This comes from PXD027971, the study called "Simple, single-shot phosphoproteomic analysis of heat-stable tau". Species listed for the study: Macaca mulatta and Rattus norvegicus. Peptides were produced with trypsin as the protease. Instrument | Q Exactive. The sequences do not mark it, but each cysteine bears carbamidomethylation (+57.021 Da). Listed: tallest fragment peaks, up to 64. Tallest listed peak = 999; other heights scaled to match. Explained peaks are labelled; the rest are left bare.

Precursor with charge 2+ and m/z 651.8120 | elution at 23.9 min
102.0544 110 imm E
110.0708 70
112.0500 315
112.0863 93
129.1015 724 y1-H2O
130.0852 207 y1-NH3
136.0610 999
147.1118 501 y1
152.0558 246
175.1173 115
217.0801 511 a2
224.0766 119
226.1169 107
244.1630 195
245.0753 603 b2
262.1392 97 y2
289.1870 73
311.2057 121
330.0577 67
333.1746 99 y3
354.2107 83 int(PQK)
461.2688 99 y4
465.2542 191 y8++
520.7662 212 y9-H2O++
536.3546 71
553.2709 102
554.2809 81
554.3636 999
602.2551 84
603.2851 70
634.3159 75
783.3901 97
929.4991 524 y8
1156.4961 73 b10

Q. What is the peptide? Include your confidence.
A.
#1 DEEPQKDKADK	near certain

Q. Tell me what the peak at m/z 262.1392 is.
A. m/z 262.1392 is labelled y2, which refers to the last 2 residues (DK), charge 1+.

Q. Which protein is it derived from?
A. Microtubule-associated protein 2 (Map2, P15146, Rattus norvegicus), residues 369 to 379.

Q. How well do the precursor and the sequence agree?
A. -0.4 ppm, based on a calculated m/z of 651.8122.

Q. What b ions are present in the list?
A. b2 and b10.